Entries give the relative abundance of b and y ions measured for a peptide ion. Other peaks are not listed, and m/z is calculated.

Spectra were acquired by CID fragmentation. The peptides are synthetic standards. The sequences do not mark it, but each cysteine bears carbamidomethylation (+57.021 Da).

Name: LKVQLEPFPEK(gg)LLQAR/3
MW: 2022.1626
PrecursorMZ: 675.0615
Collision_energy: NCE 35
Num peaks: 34
242.186 6 b2
246.156 4 y2
341.255 7 b3
356.224 3 b6^2
374.215 14 y3
404.750 2 b7^2
421.764 14 y6^2
469.313 10 b4
478.284 2 b8^2
486.285 1 y7^2
487.299 23 y4
526.811 6 b9^2
534.812 100 y8^2
582.397 12 b5
591.332 4 b10^2
600.383 19 y5
608.346 16 y9^2
656.872 44 y10^2
711.440 15 b6
712.401 28 b11^2
721.394 6 y11^2
768.943 5 b12^2
777.936 10 y12^2
808.493 2 b7
825.485 6 b13^2
842.521 16 y6
889.514 13 b14^2
891.499 68 y14^2
925.033 7 b15^2
955.561 35 b8
971.563 4 y7
1068.616 14 y8
1181.656 2 b10
1312.737 4 y10

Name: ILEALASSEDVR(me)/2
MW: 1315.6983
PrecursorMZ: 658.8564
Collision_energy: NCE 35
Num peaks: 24
189.135 3 y1
227.175 8 b2
288.203 18 y2
356.218 7 b3
403.230 9 y3
427.255 24 b4
445.733 1 y8^2
481.251 2 y9^2
532.273 24 y4
540.339 44 b5
545.772 15 y10^2
602.314 8 y11^2
611.376 61 b6
619.305 45 y5
698.408 15 b7
706.337 94 y6
777.374 100 y7
785.440 9 b8
890.458 24 y8
914.483 5 b9
961.495 18 y9
1029.510 15 b10
1090.537 19 y10
1128.578 11 b11

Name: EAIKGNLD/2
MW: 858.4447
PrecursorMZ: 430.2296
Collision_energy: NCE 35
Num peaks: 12
134.045 82 y1
201.087 7 b2
247.129 46 y2
314.171 25 b3
330.190 18 y6^2
361.172 4 y3
363.711 25 b7^2
365.708 7 y7^2
418.193 100 y4
546.288 64 y5
659.372 18 y6
726.414 18 b7

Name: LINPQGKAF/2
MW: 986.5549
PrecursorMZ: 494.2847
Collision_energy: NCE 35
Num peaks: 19
166.086 10 y1
227.175 38 b2
237.123 7 y2
275.653 1 y5^2
324.179 7 y6^2
341.218 51 b3
365.218 1 y3
381.201 49 y7^2
411.745 17 b8^2
422.240 7 y4
437.743 6 y8^2
550.298 2 y5
566.330 3 b5
623.351 1 b6
647.351 100 y6
751.446 9 b7
761.394 96 y7
822.483 24 b8
874.478 2 y8

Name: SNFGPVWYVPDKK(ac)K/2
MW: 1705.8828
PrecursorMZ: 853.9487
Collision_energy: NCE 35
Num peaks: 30
317.218 12 y2
349.151 1 b3
406.172 2 b4
445.313 17 y3
460.266 2 y7^2
503.225 3 b5
553.306 5 y8^2
560.340 3 y4
602.293 8 b6
651.366 16 y10^2
657.393 100 y5
679.877 29 y11^2
695.843 3 b12^2
753.411 51 y12^2
756.461 34 y6
780.896 8 b13^2
788.373 14 b7
810.433 9 y13^2
919.525 49 y7
951.436 5 b8
1050.504 19 b9
1105.604 48 y8
1147.557 1 b10
1204.672 5 y9
1262.584 5 b11
1301.725 16 y10
1358.747 11 y11
1390.679 2 b12
1505.815 2 y12
1560.785 10 b13

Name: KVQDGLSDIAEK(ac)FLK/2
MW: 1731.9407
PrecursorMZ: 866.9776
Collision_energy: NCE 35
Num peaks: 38
260.197 2 y2
356.229 4 b3
407.265 9 y3
445.771 1 y7^2
471.256 55 b4
478.756 2 b9^2
503.284 3 y8^2
528.278 5 b5
546.800 2 y9^2
577.371 21 y4
578.796 4 b11^2
603.342 1 y10^2
631.853 4 y11^2
641.362 12 b6
663.849 4 b12^2
689.367 4 y12^2
706.413 10 y5
728.394 7 b7
737.383 7 b13^2
753.396 13 y13^2
777.451 18 y6
793.925 7 b14^2
802.930 19 y14^2
843.421 23 b8
890.535 27 y7
956.505 8 b9
1005.562 16 y8
1027.542 7 b10
1092.594 38 y9
1156.584 10 b11
1205.678 8 y10
1262.699 100 y11
1326.690 7 b12
1377.726 18 y12
1473.758 7 b13
1505.785 5 y13
1586.842 5 b14
1604.853 5 y14

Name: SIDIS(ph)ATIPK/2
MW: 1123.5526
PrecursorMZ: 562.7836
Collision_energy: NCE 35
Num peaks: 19
201.123 8 b2
244.166 100 y2
316.150 24 b3
348.670 3 y6^2
357.250 26 y3
405.212 7 y7^2
429.234 74 b4
458.297 22 y4
462.726 13 y8^2
519.268 33 y9^2
529.334 49 y5
596.233 7 b5
667.270 8 b6
696.333 3 y6
768.318 6 b7
809.417 1 y7
881.402 26 b8
924.444 4 y8
978.454 8 b9

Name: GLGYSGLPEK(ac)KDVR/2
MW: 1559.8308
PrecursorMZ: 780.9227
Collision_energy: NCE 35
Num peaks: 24
274.187 27 y2
389.214 3 y3
457.259 3 y7^2
478.230 2 b5
513.801 1 y8^2
517.309 5 y4
535.251 3 b6
542.311 2 y9^2
585.828 7 y10^2
648.335 5 b7
667.359 5 y11^2
687.415 9 y5
695.870 15 y12^2
752.412 3 y13^2
816.457 2 y6
874.430 2 b9
913.510 100 y7
1026.594 6 y8
1044.536 1 b10
1083.616 16 y9
1170.648 15 y10
1172.631 2 b11
1287.658 53 b12
1386.726 4 b13

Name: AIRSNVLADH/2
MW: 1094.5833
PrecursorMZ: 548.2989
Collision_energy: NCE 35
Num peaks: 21
156.077 8 y1
185.128 2 b2
271.104 14 y2
271.656 2 b5^2
341.230 8 b3
342.141 13 y3
378.188 2 y7^2
413.251 1 b8^2
428.262 3 b4
455.225 19 y4
456.238 15 y8^2
470.764 22 b9^2
512.780 9 y9^2
542.305 5 b5
641.373 20 b6
668.336 2 y6
754.457 30 b7
755.368 31 y7
825.494 37 b8
911.469 6 y8
940.521 100 b9

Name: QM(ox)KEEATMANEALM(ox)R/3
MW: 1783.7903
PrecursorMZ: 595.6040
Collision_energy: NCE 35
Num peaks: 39
175.119 8 y1
218.123 2 y3^2
267.123 2 b4^2
276.101 5 b2
318.163 3 y5^2
322.154 23 y2
331.644 3 b5^2
367.163 5 b6^2
375.184 14 y6^2
404.196 5 b3
410.703 15 y7^2
417.687 9 b7^2
435.238 61 y3
476.223 20 y8^2
483.207 36 b8^2
506.276 92 y4
518.726 52 b9^2
526.747 17 y9^2
533.239 5 b4
562.265 8 y10^2
575.747 30 b10^2
626.787 2 y11^2
635.318 55 y5
640.268 53 b11^2
662.281 6 b5
675.787 27 b12^2
691.308 5 y12^2
732.329 32 b13^2
733.319 12 b6
749.361 100 y6
755.355 11 y13^2
805.847 15 b14^2
820.398 53 y7
828.873 6 y14^2
834.366 8 b7
951.439 17 y8
965.407 11 b8
1036.444 8 b9
1052.486 5 y9

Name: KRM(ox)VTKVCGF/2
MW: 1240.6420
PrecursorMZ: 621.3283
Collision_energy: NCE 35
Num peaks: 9
383.138 86 y3
430.263 14 b7^2
482.207 14 y4
510.278 86 b8^2
531.307 14 b4
538.789 100 b9^2
557.281 86 y9^2
760.450 43 b6
859.518 86 b7